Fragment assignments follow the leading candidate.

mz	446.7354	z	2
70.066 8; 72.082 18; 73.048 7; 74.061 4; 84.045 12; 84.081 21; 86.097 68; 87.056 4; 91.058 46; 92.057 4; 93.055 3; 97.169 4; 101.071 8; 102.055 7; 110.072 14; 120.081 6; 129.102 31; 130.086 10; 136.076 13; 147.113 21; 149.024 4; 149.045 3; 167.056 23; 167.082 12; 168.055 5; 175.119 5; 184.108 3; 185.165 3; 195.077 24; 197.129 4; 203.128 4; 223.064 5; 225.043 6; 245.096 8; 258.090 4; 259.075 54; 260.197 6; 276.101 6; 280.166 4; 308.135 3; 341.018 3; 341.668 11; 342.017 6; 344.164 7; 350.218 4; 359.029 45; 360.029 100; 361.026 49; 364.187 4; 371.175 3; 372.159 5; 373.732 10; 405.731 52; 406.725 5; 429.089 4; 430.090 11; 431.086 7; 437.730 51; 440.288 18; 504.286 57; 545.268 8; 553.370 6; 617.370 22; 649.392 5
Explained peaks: 70.07: immonium P; 84.05: immonium Q-NH3; 84.08: immonium K-NH3; 86.10: immonium L/I; 101.07: a1; 129.10: y1-H2O; 130.09: y1-NH3; 147.11: y1; 258.09: b2-H2O; 259.08: b2-NH3; 260.20: y2; 276.10: b2; 371.18: b3-H2O; 372.16: b3-NH3; 437.73: precursor-H2O^2+; 440.29: y4-CH4SO; 504.29: y4; 553.37: y5-CH4SO; 617.37: y5
Possible identities:
1. QM[Oxidation]LPM[Oxidation]LK (confidence 99%)
PTMs: oxidation on M2 and oxidation on M5
Matched intensity: 41%
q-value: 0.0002
Protein: FI07923p (Karybeta3, Q9VN44)
Residues: 707-713
Residues whose order the peaks leave open: Q1-M2, P4-M5

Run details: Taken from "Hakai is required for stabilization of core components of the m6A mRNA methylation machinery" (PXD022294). Organism(s): Drosophila melanogaster. Conditions of this sample: strain: S2R+; material: cells; genotype: control knockdown (lacZ dsRNA). For digestion, trypsin was used. The measurements used Q Exactive Plus as the mass spectrometer and HCD for fragmentation.